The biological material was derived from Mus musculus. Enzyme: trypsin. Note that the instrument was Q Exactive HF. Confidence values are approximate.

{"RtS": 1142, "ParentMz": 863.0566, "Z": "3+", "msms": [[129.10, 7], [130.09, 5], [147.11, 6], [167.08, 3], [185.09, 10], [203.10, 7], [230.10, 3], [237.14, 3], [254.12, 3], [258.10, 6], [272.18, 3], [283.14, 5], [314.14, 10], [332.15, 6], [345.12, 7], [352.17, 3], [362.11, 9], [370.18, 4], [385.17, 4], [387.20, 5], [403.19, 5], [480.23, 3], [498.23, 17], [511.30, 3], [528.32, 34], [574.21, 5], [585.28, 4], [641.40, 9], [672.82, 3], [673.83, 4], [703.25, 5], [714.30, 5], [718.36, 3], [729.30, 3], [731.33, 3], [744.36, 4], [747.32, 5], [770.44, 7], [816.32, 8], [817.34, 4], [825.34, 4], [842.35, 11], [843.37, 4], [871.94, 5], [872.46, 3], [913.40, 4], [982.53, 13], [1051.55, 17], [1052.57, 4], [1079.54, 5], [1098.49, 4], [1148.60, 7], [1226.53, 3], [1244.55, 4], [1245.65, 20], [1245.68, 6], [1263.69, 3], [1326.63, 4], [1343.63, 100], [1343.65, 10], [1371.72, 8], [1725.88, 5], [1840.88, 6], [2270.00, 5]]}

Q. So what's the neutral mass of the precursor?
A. A neutral mass of 2586.148 Da follows from (m/z − 1.00728) × 3.

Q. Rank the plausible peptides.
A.
1. TTEAPC(+57.02)SPGSQQPPS(+79.97)PDELPANVK | 99%

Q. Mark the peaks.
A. 147.11: y1 | 528.32: y5 | 641.40: y6 | 770.44: y7 | 982.53: y9 | 1343.63: y12 | 1840.88: y17 | 203.10: b2 | 332.15: b3 | 403.19: b4 | 129.10: y1-H2O | 130.09: y1-NH3 | 1051.55: y10-H3PO4 | 1148.60: y11-H3PO4 | 1245.65: y12-H3PO4 | 871.94: y17-H3PO4^2+ | 185.09: b2-H2O | 314.14: b3-H2O | 385.17: b4-H2O | 729.30: b7-H2O | 1226.53: b12-H2O | 283.14: int PAN | 345.12: int PC(+57.02)S | 362.11: int PPS(+79.97) | 498.23: int PGSQQ

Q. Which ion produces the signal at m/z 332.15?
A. It is b3 at m/z 332.15: the first 3 residues (TTE), charge 1+.

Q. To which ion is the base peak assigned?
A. m/z 1343.63 is due to y12, that is, the last 12 residues (PPSPDELPANVK), charge 1+.

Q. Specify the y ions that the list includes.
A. y1, y5, y6, y7, y9, y12 and y17.

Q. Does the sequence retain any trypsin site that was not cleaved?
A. Missed cleavages: none.